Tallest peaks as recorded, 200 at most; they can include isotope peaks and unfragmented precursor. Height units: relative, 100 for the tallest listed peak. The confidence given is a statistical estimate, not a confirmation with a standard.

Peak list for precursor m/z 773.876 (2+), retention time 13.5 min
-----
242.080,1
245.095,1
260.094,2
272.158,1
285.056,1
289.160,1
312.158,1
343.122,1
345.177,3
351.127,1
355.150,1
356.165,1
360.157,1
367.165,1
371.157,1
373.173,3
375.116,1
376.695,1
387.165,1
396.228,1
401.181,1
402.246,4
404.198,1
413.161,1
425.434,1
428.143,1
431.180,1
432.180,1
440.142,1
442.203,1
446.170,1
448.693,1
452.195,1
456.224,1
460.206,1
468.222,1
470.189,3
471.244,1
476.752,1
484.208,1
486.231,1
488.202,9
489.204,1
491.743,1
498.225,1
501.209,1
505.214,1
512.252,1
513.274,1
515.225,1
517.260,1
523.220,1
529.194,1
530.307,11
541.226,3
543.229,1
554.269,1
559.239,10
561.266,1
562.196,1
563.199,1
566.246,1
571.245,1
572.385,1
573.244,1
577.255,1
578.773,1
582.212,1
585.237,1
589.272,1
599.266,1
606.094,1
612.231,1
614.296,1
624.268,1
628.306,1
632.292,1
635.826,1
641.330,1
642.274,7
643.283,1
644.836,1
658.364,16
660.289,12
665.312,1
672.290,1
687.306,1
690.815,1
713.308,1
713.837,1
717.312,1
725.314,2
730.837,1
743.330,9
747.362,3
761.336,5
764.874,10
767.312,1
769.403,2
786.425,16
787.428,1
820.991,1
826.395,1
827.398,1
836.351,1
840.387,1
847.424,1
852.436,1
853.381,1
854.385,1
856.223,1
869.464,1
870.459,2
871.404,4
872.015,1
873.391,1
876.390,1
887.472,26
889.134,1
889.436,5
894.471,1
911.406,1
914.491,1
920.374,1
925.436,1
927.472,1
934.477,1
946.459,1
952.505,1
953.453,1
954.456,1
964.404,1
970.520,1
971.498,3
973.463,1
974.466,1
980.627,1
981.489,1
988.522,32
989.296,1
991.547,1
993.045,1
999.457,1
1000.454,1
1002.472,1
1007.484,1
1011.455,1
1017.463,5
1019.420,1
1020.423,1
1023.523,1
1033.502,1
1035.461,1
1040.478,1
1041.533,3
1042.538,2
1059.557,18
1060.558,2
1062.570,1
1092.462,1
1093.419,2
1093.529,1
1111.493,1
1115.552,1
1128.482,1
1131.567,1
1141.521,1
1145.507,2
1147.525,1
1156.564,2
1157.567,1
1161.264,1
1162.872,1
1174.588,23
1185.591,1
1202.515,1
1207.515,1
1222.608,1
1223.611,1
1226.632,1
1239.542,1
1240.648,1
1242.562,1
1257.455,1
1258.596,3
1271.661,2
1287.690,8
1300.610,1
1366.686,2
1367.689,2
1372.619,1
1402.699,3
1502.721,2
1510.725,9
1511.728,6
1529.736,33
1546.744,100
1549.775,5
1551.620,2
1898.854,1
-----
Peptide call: GSDLDATTQQQLNR
Match probability: 0.99
Other contenders: n/a
Chemical formula: C61H103N21O26
Theoretical neutral mass: 1545.7383 Da
Intensity explained: 69%
Bond coverage: 10 of 13
Source protein: ATP synthase subunit alpha (atp1, A0A222AK68)
Neutral mass: 1545.737 Da
Order not shown by the fragments: G1-S2, D3-L4, N13-R14
Explained peaks:
m/z 242.080: b3-H2O
m/z 289.160: y2
m/z 345.177: a4
m/z 373.173: b4
m/z 402.246: y3
m/z 431.180: int(SDLD)
m/z 432.180: int(SDLD) iso1
m/z 460.206: a5
m/z 470.189: b5-H2O
m/z 486.231: int(TQQQ)
m/z 488.202: b5
m/z 489.204: b5 iso1
m/z 513.274: y4-NH3
m/z 530.307: y4
m/z 541.226: b6-H2O
m/z 559.239: b6
m/z 632.292: a7
m/z 635.826: y11-NH3^2+
m/z 642.274: b7-H2O
m/z 643.283: b7-H2O iso1
m/z 658.364: y5
m/z 660.289: b7
m/z 743.330: b8-H2O
m/z 761.336: b8
m/z 764.874: precursor-H2O^2+
m/z 769.403: y6-NH3
m/z 786.425: y6
m/z 787.428: y6 iso1
m/z 869.464: y7-H2O
m/z 887.472: y7
m/z 970.520: y8-H2O
m/z 971.498: y8-NH3
m/z 988.522: y8
m/z 1017.463: b10
m/z 1059.557: y9
m/z 1060.558: y9 iso1
m/z 1128.482: b11-NH3
m/z 1145.507: b11
m/z 1156.564: y10-H2O
m/z 1157.567: y10-H2O iso1
m/z 1174.588: y10
m/z 1258.596: b12
m/z 1402.699: y12
m/z 1546.744: precursor

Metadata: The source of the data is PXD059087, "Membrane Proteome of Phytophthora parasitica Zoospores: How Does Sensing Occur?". The analysed material came from Phytophthora nicotianae. Recorded for this sample: material: zoospore flagella membrane fraction; time: zoospore stage; medium: V8 liquid medium, then 2% water agar for 7 days, zoospores released in water; extract: membrane-enriched (Mem-PER), SDS-PAGE gel band in-gel tryptic digest. Digestion protease: trypsin. The peptides were measured on timsTOF Pro.